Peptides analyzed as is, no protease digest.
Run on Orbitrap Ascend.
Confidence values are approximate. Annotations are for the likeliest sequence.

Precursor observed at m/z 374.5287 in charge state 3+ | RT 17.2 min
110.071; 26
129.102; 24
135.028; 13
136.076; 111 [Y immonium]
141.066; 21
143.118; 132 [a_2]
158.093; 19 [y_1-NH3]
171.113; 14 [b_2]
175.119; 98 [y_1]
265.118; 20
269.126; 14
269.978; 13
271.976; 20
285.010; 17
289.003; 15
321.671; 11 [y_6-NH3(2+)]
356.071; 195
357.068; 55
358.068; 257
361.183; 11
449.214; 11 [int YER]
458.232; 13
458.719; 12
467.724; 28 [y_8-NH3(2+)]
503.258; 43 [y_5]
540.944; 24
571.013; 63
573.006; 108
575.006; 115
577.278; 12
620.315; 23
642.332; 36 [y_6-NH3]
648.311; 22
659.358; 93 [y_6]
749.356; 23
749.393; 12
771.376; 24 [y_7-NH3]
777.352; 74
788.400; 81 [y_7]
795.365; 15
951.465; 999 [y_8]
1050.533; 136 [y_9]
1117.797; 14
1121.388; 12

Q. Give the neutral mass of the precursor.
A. Taking the proton mass 1.00728 off the m/z and then multiplying by 3 gives 1120.564 Da.

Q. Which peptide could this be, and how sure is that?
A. AVYERGAAER [0.99]